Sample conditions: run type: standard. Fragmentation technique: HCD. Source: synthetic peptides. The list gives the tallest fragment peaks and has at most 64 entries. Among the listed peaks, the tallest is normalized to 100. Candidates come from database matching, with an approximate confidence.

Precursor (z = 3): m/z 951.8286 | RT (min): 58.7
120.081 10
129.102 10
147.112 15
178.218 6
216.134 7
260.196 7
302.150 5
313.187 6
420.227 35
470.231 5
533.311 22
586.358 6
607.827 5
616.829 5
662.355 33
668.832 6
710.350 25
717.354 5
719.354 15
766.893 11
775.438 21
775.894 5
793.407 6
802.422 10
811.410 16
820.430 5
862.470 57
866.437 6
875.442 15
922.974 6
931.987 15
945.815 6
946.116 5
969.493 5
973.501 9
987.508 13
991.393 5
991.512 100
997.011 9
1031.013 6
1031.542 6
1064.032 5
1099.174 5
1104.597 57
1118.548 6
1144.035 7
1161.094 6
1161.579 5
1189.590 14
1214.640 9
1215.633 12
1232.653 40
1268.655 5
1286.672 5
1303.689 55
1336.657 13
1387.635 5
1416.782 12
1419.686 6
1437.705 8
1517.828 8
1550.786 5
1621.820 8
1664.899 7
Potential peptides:
* VSKASLDTGQMAFTLAQLESLEIC[+57.0215]LK, 99%
Modified residues: carbamidomethylation on C24 | Share of listed intensity explained: 90% | Backbone bonds with an ion: 18 of 25 | Measured neutral mass: 2852.464 Da | Order not fixed by the main ion series: V1-L6, D7-T8, G9-Q10
Annotated peaks:
mz,ion
120.08,imm F
129.10,y1-H2O+
147.11,y1+
216.13,internal SK
260.20,y2+
313.19,internal LAQ
420.23,y3+
533.31,y4+
586.36,b6+
607.83,y10-H2O++
616.83,y10++
662.36,y5+
668.83,b13++
710.35,b14-H2O++
719.35,b14++
766.89,b15-H2O++
775.44,y6+
775.89,b15++
802.42,b8+
811.41,b16++
862.47,y7+
866.44,b17-H2O++
875.44,b17++
922.97,b18-H2O++
931.99,b18++
945.82,p-H2O+++
969.49,b10-H2O+
973.50,y8-H2O+
987.51,b10+
991.51,y8+
1031.01,b20-H2O++
1104.60,y9+
1118.55,b11+
1161.09,b22++
1189.59,b12+
1214.64,y10-H2O+
1215.63,y10-NH3+
1232.65,y10+
1286.67,y11-NH3+
1303.69,y11+
1336.66,b13+
1416.78,y12+
1419.69,b14-H2O+
1437.71,b14+
1517.83,y13+
1550.79,b15+
1621.82,b16+
1664.90,y14+